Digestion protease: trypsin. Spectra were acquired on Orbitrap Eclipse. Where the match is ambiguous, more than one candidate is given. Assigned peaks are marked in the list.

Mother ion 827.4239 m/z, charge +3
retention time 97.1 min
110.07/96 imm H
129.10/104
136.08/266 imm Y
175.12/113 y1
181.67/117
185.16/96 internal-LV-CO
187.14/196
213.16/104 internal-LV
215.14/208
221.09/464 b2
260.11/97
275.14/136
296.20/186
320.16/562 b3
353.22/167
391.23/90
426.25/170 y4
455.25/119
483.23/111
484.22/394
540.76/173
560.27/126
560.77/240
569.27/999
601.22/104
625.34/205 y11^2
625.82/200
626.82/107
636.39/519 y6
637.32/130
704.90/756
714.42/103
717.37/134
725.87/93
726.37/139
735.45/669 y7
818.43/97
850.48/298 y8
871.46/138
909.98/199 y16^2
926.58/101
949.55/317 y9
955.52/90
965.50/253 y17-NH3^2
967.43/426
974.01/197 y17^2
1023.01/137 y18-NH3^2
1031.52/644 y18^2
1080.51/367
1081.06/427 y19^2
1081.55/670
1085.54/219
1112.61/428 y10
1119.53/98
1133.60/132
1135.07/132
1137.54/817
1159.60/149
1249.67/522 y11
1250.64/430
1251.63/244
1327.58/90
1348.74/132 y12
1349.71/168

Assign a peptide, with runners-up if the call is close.
#1 YGVVDQNNELVHYVDVPLPGPR (0.99)
Likely also present: HPM[Oxidation]LAASNELGLVTLA (2+), giving b6 at 637.32, b9 at 967.43, b10 at 1080.51, b11 at 1137.54